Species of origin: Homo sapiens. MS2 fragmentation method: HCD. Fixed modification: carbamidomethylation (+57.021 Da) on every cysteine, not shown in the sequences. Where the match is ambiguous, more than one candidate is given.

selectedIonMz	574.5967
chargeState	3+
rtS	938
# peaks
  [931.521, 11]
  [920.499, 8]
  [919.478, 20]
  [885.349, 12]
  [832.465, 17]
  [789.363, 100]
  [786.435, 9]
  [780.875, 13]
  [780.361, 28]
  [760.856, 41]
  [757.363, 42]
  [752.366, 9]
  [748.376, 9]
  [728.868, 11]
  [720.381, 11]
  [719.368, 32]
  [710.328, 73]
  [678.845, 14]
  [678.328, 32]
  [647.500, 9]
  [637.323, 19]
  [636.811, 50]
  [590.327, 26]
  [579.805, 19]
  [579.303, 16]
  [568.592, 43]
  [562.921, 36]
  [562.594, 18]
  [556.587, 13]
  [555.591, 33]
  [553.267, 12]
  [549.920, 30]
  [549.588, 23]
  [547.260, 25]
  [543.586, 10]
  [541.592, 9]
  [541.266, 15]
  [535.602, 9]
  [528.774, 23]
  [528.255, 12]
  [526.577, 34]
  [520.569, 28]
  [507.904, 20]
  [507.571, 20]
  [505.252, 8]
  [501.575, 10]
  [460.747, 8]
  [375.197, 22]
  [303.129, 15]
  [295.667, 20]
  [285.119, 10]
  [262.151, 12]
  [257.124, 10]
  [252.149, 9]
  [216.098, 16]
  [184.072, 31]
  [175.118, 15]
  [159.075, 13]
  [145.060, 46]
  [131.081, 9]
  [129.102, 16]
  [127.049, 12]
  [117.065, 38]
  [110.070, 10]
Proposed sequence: GSGTM[+15.9949]DTHSLESKAER, probability 99%
Monoisotopic mass: 1720.7686 Da | Cleavages seen: 13 of 15 | Protein's organism: Homo sapiens | Stretches of unproven order: S9-L10, A14-E15
Fragment assignments: 110.070 (immonium H), 117.065 (a(2)), 127.049 (b(2)-H2O), 131.081 (int(GT-CO)), 145.060 (b(2)), 159.075 (int(GT)), 175.118 (y(1)), 184.072 (b(3)-H2O), 252.149 (y(4)++), 285.119 (b(4)-H2O), 295.667 (y(5)++), 303.129 (b(4)), 375.197 (y(3)), 507.571 (y(13)+++), 507.904 (y(13)+++ isotope), 526.577 (y(14)+++), 528.774 (y(9)++), 553.267 (precursor-CH4SO+++), 555.591 (y(15)+++), 568.592 (precursor-H2O+++), 579.303 (y(10)++), 579.805 (y(10)++ isotope), 590.327 (y(5)), 636.811 (y(11)++), 678.328 (y(12)-CH4SO++), 710.328 (y(12)++), 719.368 (y(6)), 757.363 (y(14)-CH4SO++), 760.856 (y(13)++), 780.361 (y(14)-H2O++), 789.363 (y(14)++), 919.478 (y(8))